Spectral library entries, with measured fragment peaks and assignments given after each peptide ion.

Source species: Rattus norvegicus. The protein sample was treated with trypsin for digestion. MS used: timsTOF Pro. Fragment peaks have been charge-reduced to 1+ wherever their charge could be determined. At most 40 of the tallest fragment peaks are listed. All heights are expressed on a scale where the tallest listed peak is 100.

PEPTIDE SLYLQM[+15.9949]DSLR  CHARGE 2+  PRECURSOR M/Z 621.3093
    277.153 <8> "int. LY"
    320.166 <7>
    340.119 <8>
    341.139 <7>
    364.186 <20> "b3"
    374.176 <19> "y6-18^2+"
    375.232 <19> "y3"
    390.702 <7>
    406.191 <7>
    413.245 <7>
    490.260 <7> "y4"
    502.329 <7>
    505.651 <8>
    517.649 <7>
    528.259 <6>
    536.754 <6>
    543.227 <6>
    545.216 <8>
    557.250 <7>
    559.289 <9>
    568.270 <20>
    576.368 <8>
    580.317 <6>
    597.259 <7>
    613.266 <8>
    615.976 <9>
    637.298 <40> "y5"
    648.832 <7>
    701.357 <38> "y6-64"
    765.352 <100> "y6"
    779.384 <10>
    788.399 <7>
    814.437 <42> "y7-64"
    870.396 <8>
    878.438 <92> "y7"
    1025.476 <19>
    1037.426 <7>
    1041.498 <96> "y8"
    1241.608 <21> "prec"
    1241.685 <8>
How sure: 99%